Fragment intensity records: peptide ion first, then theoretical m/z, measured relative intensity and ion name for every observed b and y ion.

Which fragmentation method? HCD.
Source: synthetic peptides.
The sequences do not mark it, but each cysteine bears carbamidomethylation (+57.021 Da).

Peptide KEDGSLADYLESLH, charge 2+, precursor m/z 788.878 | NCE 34
156.077 100 y1+
258.145 6 b2+
269.161 13 y2+
356.193 14 y3+
373.172 9 b3+
408.690 1 b8++
430.193 1 b4+
485.235 9 y4+
490.222 1 b9++
517.225 3 b5+
546.764 1 b10++
598.320 5 y5+
611.285 1 b11++
630.309 4 b6+
660.309 1 y12++
701.346 5 b7+
761.383 6 y6+
816.373 11 b8+
876.410 4 y7+
947.447 6 y8+
979.437 8 b9+
1060.531 3 y9+
1092.521 4 b10+
1147.563 2 y10+
1204.584 3 y11+
1221.563 3 b11+
1308.595 3 b12+
1319.611 4 y12+
1421.679 3 b13+
1448.654 2 y13+

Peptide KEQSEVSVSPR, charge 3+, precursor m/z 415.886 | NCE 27
175.119 6 y1+
180.106 1 y3++
229.640 3 y4++
258.145 3 b2+
272.172 11 y2+
273.156 2 y5++
301.643 2 b5++
322.690 1 y6++
359.204 66 y3+
386.203 6 b3+
394.693 4 b7++
458.272 38 y4+
473.235 7 b4+
545.304 100 y5+
602.278 56 b5+
644.373 13 y6+
701.346 16 b6+
788.378 8 b7+
887.447 1 b8+

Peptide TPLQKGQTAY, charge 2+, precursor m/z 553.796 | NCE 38
182.081 100 y1+
199.108 43 b2+
253.118 35 y2+
312.192 21 b3+
354.166 4 y3+
377.216 8 b7++
398.203 3 y7++
427.740 3 b8++
440.250 31 b4+
454.745 3 y8++
463.259 2 b9++
482.225 2 y4+
503.272 12 y9++
568.345 11 b5+
625.367 8 b6+
667.341 28 y6+
753.425 16 b7+
795.400 13 y7+
854.473 4 b8+
908.484 17 y8+
925.510 3 b9+
1005.536 3 y9+

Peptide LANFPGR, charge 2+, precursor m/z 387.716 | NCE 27
175.119 8 y1+
185.128 26 b2+
232.140 3 y2+
295.656 1 y5++
299.171 11 b3+
329.193 46 y3+
476.262 24 y4+
590.305 100 y5+
661.342 56 y6+

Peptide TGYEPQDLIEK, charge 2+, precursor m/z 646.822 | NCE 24
147.113 10 y1+
159.076 7 b2+
276.155 3 y2+
322.140 28 b3+
389.239 3 y3+
421.735 21 y7++
451.182 32 b4+
486.256 4 y8++
502.324 4 y4+
567.787 8 y9++
617.350 5 y5+
842.462 100 y7+
904.405 3 b8+
971.504 21 y8+
1017.489 3 b9+
1134.568 6 y9+
1191.589 4 y10+

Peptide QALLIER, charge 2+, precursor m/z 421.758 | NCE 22
175.119 19 y1+
200.103 14 b2+
265.668 9 y4++
304.162 51 y2+
313.187 10 b3+
322.211 12 y5++
417.246 100 y3+
426.271 2 b4+
530.330 54 y4+
643.414 47 y5+
714.451 8 y6+

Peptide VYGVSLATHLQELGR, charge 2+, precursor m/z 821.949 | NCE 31
175.119 18 y1+
232.140 10 y2+
263.139 29 b2+
320.160 69 b3+
345.224 14 y3+
602.326 33 y5+
612.838 23 y11++
662.373 12 y12++
690.382 10 b7+
690.883 50 y13++
715.410 33 y6+
772.415 38 y14++
852.469 39 y7+
953.516 68 y8+
1024.553 78 y9+
1137.637 29 y10+
1224.670 100 y11+
1380.759 39 y13+

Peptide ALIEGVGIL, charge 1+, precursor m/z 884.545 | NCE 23
185.128 1 b2+
245.186 1 y2+
298.213 3 b3+
302.207 1 y3+
401.276 3 y4+
427.255 6 b4+
458.297 14 y5+
484.277 15 b5+
583.345 59 b6+
587.340 18 y6+
640.366 67 b7+
700.424 7 y7+
753.451 100 b8+
813.508 1 y8+

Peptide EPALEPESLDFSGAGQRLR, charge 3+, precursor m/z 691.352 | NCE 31
175.119 2 y1+
227.103 2 b2+
288.203 1 y2+
298.140 1 b3+
379.225 1 y7++
411.224 2 b4+
422.741 1 y8++
496.275 11 y9++
540.266 1 b5+
553.789 3 y10++
610.331 2 y11++
653.847 8 y12++
718.368 4 y13++
766.894 100 y14++
831.416 20 y15++
844.475 1 y8+
887.958 6 y16++
923.476 7 y17++
972.003 1 y18++
991.543 2 y9+

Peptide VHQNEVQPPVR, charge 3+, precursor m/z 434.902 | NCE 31
175.119 7 y1+
186.124 1 y3++
234.650 11 y4++
237.135 10 b2+
240.122 1 b4++
274.187 1 y2+
304.643 10 b5++
354.177 1 b6++
365.193 8 b3+
371.240 17 y3+
468.293 100 y4+
479.236 11 b4+
596.352 26 y5+
608.279 52 b5+
695.420 1 y6+
707.347 14 b6+
835.406 1 b7+